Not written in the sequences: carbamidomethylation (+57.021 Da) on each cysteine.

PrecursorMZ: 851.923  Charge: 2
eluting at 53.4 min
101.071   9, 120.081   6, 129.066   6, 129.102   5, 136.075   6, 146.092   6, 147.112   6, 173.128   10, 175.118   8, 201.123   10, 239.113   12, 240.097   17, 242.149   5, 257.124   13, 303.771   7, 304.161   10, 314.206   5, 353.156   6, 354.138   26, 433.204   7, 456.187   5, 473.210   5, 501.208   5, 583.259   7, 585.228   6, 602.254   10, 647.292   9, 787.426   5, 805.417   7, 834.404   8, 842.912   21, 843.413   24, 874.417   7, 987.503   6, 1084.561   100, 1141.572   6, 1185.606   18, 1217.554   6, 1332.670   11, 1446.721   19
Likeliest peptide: QQNFTPAEQLIEER - 99%
Calculated monoisotopic mass: 1701.8322 Da
Share of listed intensity explained: 73%
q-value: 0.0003
Ions assigned:
a1 101.071
imm(F) 120.081
y1 175.118
b2-H2O 239.113
b2-NH3 240.097
QL internal 242.149
b2 257.124
y2 304.161
b3-H2O 353.156
b3-NH3 354.138
y3 433.204
b4-NH3 501.208
b5-NH3 602.254
y6 787.426
parent-H2O²⁺ 842.912
parent-NH3²⁺ 843.413
y8 987.503
y9 1084.561
y10 1185.606
y11 1332.670
y12 1446.721

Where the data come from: Sample: Actinia fragacea. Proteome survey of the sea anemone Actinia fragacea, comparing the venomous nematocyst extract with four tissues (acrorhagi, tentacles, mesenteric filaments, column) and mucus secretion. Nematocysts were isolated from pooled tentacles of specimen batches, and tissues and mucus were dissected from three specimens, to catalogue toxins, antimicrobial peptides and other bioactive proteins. The sample: material: nematocysts; extract: SDT buffer protein extract, trypsin digest. Proteins were cut into peptides with trypsin. Spectra were acquired on Q Exactive HF.